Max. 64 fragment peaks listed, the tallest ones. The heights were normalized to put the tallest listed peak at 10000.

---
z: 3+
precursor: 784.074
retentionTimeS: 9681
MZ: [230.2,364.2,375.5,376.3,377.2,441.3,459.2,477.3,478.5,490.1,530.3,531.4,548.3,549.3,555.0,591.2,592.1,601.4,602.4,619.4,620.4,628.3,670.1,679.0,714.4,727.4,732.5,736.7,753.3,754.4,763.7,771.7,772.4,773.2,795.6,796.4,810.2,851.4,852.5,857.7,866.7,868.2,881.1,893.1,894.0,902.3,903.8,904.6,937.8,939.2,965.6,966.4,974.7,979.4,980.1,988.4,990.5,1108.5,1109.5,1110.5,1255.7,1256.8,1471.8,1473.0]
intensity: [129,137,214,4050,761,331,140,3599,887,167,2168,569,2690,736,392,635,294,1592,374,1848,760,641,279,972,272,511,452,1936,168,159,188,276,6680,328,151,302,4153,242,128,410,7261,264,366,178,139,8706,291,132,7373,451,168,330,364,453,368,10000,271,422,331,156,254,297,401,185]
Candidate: (tmt)-EMTPYQEFTDFLAATK(tmt)
Chance of being right: 0.99
Not ruled out: none
Mods: a TMT 6/10/11-plex tag on the N-terminus and a TMT 6/10/11-plex tag on K16
Molecular formula: C102[13C]8H166N20[15N]2O32S
Monoisotopic mass: 2349.1968 Da
Intensity explained: 80%
Bond coverage: 11 of 15
Source protein: Small ribosomal subunit protein uS5 (PAPYR_3438, A0ABQ9YN29)
Position in protein: 253-268
Species: Paratrimastix pyriformis
Precursor neutral mass: 2349.200 Da
Termini: one end was not made by the enzyme
Stretches of unproven order: E1-T3, P4-Y5, Q6-E7
Marked peaks: 376.3: y1, 477.3: y2, 548.3: y3, 619.4: y4, 732.5: y5, 591.2: b3, 851.4: b5, 1108.5: b7, 628.3: b8 2+, 679.0: b9 2+, 1471.8: b10, 736.7: b10 2+, 810.2: b11 2+, 866.7: b12 2+, 902.3: b13 2+, 937.8: b14 2+, 988.4: b15 2+, 530.3: y3-H2O, 601.4: y4-H2O, 714.4: y5-H2O, 727.4: b10-H2O 2+, 377.2: y1 M+1, 478.5: y2 M+1, 549.3: y3 M+1, 592.1: b3 M+1, 620.4: y4 M+1, 852.5: b5 M+1, 1109.5: b7 M+1

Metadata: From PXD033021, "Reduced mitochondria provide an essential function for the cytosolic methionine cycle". Sample organism: Paratrimastix pyriformis. The sample: material: cells; tmt channels: differential centrifugation subcellular fractions (LOPIT). Enzyme used for proteolysis: trypsin. How were the spectra acquired? On Orbitrap Fusion, using CID. MS2 resolution: low (0.5 m/z tolerance).